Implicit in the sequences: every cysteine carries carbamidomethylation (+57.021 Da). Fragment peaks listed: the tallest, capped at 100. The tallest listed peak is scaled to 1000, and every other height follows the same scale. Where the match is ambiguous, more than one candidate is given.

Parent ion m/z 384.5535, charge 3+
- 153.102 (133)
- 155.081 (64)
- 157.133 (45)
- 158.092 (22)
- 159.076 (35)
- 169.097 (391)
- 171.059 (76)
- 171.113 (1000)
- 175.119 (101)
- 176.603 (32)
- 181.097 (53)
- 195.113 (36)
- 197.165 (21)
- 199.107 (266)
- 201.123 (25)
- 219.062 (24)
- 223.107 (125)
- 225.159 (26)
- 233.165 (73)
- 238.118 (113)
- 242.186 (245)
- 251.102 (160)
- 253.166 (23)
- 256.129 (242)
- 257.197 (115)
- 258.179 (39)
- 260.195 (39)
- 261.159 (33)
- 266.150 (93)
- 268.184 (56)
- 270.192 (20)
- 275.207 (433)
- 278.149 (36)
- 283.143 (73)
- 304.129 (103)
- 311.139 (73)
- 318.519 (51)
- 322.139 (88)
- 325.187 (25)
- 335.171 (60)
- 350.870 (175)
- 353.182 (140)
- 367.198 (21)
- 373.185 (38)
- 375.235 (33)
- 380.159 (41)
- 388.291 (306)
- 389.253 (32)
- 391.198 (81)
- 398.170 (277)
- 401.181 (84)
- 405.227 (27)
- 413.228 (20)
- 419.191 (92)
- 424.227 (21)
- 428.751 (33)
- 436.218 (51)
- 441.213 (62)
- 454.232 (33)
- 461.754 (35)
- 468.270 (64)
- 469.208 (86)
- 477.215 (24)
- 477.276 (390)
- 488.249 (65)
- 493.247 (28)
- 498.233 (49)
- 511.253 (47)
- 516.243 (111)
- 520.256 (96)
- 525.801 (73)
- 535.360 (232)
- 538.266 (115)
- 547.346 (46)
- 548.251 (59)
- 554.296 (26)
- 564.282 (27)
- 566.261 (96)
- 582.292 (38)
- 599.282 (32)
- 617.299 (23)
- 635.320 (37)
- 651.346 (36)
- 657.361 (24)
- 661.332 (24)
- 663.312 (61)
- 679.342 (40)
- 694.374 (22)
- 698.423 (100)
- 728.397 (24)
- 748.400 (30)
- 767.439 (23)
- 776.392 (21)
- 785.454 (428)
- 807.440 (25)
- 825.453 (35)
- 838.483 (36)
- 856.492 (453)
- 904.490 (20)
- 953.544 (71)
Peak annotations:
275.21 → y2
388.29 → y3
535.36 → y4
268.18 → y4++
698.42 → y5
785.45 → y6
856.49 → y7
428.75 → y7++
953.54 → y8
477.28 → y8++
318.52 → y8+++
525.80 → y9++
350.87 → y9+++
199.11 → b2
367.20 → b4
454.23 → b5
257.20 → y2-H2O
258.18 → y2-NH3
767.44 → y6-H2O
838.48 → y7-H2O
468.27 → y8-H2O++
181.10 → b2-H2O
278.15 → b3-H2O
436.22 → b5-H2O
599.28 → b6-H2O
171.11 → a2
159.08 → internal AS
169.10 → internal PA
195.11 → internal PP
223.11 → internal SY-CO
233.17 → internal FL-CO
238.12 → internal PAS-H2O
242.19 → internal LK
251.10 → internal SY
256.13 → internal PAS
261.16 → internal FL
266.15 → internal PPA
283.14 → internal YF-CO
304.13 → internal ASY-H2O
311.14 → internal YF
322.14 → internal ASY
353.18 → internal PPAS
380.16 → internal SYF-H2O
389.25 → internal FLK
398.17 → internal SYF
419.19 → internal PASY
469.21 → internal ASYF
511.25 → internal SYFL
516.24 → internal PPASY
566.26 → internal PASYF
663.31 → internal PPASYF
679.34 → internal PASYFL
Proposed sequence: TPPASYFLKK (99%)
Modified residues: none | Monoisotopic mass: 1150.6386 Da | Precursor error: +0.0 ppm | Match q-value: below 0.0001 | From protein: Large ribosomal subunit protein uL11 (rplK, Q5LMP9) | Location: 73-82

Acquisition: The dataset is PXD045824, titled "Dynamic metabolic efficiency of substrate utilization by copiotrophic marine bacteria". Species listed for the study: Alteromonas macleodii and Ruegeria pomeroyi DSS-3. Recorded for this sample: strain: DSS-3; material: cells; medium: glucose + acetate. The proteins were cleaved with trypsin. Measurements were performed with Orbitrap Fusion as the instrument.